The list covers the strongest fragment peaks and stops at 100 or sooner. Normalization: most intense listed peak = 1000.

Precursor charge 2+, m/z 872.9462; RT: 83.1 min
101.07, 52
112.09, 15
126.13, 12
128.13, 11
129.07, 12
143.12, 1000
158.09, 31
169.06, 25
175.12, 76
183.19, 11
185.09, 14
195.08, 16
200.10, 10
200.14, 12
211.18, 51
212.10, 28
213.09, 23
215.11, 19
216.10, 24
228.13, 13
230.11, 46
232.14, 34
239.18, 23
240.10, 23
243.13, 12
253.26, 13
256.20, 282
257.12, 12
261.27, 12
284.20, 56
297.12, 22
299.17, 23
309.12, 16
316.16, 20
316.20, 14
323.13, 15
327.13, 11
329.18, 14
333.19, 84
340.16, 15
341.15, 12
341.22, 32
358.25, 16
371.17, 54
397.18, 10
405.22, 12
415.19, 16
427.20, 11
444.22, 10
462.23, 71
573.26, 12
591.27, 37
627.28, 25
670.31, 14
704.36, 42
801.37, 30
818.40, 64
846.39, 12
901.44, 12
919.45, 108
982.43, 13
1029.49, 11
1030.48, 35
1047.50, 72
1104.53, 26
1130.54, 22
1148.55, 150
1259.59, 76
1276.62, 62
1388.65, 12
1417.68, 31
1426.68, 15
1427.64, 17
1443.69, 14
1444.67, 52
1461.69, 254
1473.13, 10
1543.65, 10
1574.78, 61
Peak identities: 143.12: a1, 256.20: a2, 1461.69: y13, 1148.55: y10, 919.45: y8, 333.19: y3, 175.12: y1, 1259.59: y11-NH3, 1047.50: y9, 462.23: y4, 818.40: y7, 1276.62: y11, 1574.78: y14, 284.20: b2, 1444.67: y13-NH3, 101.07: immonium Q, 230.11: int(QT), 704.36: y6, 591.27: y5, 1030.48: y9-NH3, 232.14: y2, 341.22: b3, 158.09: y1-NH3, 801.37: y7-NH3, 212.10: int(QT-H2O), 216.10: int(TN), 299.17: int(LGQ), 1130.54: y10-H2O, 316.16: y3-NH3, 215.11: y2-NH3, 415.19: int(GQQT), 112.09: immonium R-NH3, 1443.69: y13-H2O, 329.18: int(TNL), 228.13: int(NL), 257.12: int(QQ), 901.44: y8-H2O, 243.13: int(LE), 200.14: int(NL-CO), 573.26: y5-H2O, 1029.49: y9-H2O, 444.22: y4-H2O
Best candidate: [Carbamidomethyl]-ILGQQTQTNLEETGR
Reliability: likely, 80%
Precursor neutral mass: 1743.878 Da

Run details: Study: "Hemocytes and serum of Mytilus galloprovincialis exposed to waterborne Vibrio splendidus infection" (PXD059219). Biological source: Mytilus galloprovincialis. Sample details: run type: fraction series; material: hemocytes; tmt mix: 5 control and 5 Vibrio splendidus infected pools; fraction: high pH fraction 1. Proteolysis: trypsin. MS instrument: LTQ Orbitrap Elite.